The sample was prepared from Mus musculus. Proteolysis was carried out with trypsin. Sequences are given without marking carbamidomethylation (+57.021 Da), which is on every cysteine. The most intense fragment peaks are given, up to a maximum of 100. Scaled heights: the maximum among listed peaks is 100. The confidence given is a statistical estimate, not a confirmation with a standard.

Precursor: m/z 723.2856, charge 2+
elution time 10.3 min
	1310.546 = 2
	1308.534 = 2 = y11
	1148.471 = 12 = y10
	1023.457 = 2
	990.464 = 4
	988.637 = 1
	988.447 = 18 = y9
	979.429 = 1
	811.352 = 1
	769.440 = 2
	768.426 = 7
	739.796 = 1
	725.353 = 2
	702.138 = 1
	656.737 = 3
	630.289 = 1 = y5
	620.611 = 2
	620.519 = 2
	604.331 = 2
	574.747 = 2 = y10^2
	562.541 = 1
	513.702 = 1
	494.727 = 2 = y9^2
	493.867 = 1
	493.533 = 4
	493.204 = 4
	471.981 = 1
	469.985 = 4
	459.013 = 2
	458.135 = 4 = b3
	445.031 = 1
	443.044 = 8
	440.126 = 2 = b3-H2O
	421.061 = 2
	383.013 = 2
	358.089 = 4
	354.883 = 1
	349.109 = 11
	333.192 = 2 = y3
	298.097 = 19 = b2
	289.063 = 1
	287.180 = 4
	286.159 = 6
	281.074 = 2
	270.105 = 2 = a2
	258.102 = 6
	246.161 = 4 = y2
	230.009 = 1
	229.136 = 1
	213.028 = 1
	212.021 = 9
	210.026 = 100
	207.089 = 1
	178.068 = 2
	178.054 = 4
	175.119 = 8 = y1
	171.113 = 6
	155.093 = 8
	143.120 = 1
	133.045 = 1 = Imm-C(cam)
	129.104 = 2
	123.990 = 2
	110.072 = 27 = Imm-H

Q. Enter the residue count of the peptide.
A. The peptide is 12 residues long.

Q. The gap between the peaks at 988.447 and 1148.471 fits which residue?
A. The observed gap, 160.024, agrees with the residue mass of cysteine (C) with carbamidomethylation, 160.031.

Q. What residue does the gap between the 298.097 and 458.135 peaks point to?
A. A difference of 160.038 is observed; it matches cysteine (C) with carbamidomethylation, residue mass 160.031.

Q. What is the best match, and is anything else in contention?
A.
1. HCCPGGFHCSAR (prob. 99%)

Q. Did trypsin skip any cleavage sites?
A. There are none.

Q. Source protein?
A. Progranulin (Grn, P28798), residues 553 to 564.